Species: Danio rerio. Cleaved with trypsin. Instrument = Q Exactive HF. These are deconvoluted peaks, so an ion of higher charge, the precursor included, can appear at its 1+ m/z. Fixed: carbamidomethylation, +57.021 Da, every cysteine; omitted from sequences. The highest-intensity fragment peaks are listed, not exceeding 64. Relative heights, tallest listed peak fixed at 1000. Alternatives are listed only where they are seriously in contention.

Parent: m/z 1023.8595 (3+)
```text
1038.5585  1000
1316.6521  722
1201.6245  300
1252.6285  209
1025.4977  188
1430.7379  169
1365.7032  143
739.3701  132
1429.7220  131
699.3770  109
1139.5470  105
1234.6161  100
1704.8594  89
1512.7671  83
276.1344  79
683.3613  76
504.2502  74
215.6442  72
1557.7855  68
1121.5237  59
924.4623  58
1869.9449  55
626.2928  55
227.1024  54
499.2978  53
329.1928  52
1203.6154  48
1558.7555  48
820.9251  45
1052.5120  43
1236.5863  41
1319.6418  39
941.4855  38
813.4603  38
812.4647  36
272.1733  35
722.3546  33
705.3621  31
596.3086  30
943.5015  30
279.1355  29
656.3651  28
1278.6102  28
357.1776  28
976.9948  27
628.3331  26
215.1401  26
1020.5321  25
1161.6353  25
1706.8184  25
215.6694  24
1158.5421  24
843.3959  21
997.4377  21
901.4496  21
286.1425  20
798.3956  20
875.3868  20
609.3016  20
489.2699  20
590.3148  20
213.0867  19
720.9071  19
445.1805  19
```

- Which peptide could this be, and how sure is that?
  QRDPEIGQQSLLFQIDYPEIAEGIGPR 0.99

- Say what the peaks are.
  [(213.09, "internal DP"), (227.10, "internal PE"), (272.17, "y2"), (276.13, "internal FQ"), (329.19, "y3"), (357.18, "internal QID"), (499.30, "y5"), (626.29, "b5"), (628.33, "y6"), (683.36, "b12(2+)"), (699.38, "y7"), (722.35, "b6-NH3"), (739.37, "b6"), (812.46, "y8"), (820.93, "b14(2+)"), (924.46, "b8"), (1020.53, "y10-H2O"), (1038.56, "y10"), (1052.51, "b9"), (1121.52, "b10-H2O"), (1139.55, "b10"), (1201.62, "y11"), (1234.62, "b11-H2O"), (1252.63, "b11"), (1316.65, "y12"), (1365.70, "b12"), (1429.72, "y13"), (1512.77, "b13"), (1557.79, "y14"), (1704.86, "y15")]

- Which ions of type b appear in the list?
  b5, b6, b8, b9, b10, b11, b12, b13 and b14.

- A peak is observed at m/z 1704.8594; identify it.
  The signal at m/z 1704.8594 is annotated y15: the last 15 residues (FQIDYPEIAEGIGPR), charge 1+.

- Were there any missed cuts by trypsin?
  Cleavage was missed after R2, for a total of 1.

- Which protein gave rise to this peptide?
  Splicing factor 3A subunit 2 (sf3a2, Q7ZVD4), residues 122 to 148.